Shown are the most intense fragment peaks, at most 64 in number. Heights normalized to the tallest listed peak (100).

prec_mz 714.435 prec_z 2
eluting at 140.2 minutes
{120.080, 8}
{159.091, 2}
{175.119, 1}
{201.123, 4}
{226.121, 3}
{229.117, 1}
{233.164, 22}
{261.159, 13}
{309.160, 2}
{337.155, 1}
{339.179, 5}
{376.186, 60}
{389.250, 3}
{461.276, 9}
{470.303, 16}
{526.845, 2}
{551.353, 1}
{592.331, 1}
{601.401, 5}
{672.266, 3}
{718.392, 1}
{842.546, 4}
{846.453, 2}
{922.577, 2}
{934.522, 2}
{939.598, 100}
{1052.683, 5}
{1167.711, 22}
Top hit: FIDIPQILVTIR
Estimated confidence: very strong
Formula: C68H114N16O17
Explained intensity: 89%
Backbone bonds with an ion: 7 of 11
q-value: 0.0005
Observed mass: 1426.855 Da
Peaks accounted for: {"imm. F": 120.080, "y1": 175.119, "int(VT)": 201.123, "int(ID)": 229.117, "a2": 233.164, "b2": 261.159, "b3": 376.186, "y3": 389.250, "y8(2+)": 470.303, "y9(2+)": 526.845, "int(PQILV)": 551.353, "y5": 601.401, "y7": 842.546, "y8-17": 922.577, "y8": 939.598, "y9": 1052.683, "y10": 1167.711}

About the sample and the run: The proteins had been digested by trypsin. Measurements were performed with LTQ Orbitrap Elite as the instrument.